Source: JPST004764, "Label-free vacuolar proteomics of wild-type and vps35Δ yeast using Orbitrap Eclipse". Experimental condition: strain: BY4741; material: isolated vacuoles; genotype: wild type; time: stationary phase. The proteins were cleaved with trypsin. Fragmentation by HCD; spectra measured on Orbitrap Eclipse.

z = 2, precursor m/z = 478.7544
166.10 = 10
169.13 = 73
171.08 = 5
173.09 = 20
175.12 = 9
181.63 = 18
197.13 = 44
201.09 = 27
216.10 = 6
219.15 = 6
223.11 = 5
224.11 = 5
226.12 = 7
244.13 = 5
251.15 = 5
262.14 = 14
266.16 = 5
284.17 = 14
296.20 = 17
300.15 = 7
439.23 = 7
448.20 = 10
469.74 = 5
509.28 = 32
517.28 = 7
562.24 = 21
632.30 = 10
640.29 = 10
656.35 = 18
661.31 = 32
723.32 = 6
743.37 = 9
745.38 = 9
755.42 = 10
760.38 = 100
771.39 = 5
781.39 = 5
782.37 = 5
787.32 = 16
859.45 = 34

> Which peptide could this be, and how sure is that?
1. PVVVNGEDK: 0.99

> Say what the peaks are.
a2 = 169.13, b2 = 197.13, y2-H2O = 244.13, y2 = 262.14, b3 = 296.20, y4 = 448.20, y5 = 562.24, y6 = 661.31, y7 = 760.38, y8 = 859.45

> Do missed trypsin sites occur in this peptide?
No missed cleavages.

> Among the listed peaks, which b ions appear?
b2 and b3.